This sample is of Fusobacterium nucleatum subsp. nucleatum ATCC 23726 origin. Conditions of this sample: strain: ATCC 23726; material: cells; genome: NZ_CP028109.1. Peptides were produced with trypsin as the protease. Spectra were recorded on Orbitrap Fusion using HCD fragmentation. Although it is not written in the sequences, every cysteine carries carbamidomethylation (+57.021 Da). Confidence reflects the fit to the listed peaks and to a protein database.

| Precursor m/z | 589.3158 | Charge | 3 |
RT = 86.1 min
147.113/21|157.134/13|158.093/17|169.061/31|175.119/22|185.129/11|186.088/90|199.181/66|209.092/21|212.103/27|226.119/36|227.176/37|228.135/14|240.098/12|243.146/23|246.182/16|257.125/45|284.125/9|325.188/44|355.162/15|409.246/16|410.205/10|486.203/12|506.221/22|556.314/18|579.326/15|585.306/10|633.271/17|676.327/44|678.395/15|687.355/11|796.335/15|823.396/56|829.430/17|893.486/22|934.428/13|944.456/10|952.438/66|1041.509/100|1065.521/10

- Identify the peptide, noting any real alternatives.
  ANALLNKPDAAMFYVK
How sure: confident, 99%

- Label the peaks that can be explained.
    147.113 y1
  157.134 int AL-CO
  158.093 a2
  169.061 b2-NH3
  185.129 int AL
  186.088 b2
  199.181 int LL-CO
  227.176 int LL
  228.135 int LN
  240.098 b3-NH3
  243.146 int NK
  246.182 y2
  257.125 b3
  284.125 int PDA
  355.162 int PDAA
  409.246 y3
  410.205 int FYV
  486.203 int PDAAM
  556.314 y4
  579.326 b6-H2O
  585.306 y10^2
  633.271 int PDAAMF
  687.355 y5
  829.430 y7
  944.456 y8
  1041.509 y9

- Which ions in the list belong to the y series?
  y1, y2, y3, y4, y5, y7, y8, y9 and y10.

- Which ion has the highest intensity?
  It is y9 at m/z 1041.509: the last 9 residues (PDAAMFYVK), charge 1+.

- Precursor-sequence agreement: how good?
  Expected m/z 589.3150; deviation +1.3 ppm.

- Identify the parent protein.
  Tetratricopeptide repeat protein (HMPREF0397_1026, D5RCU1), residues 103 to 118.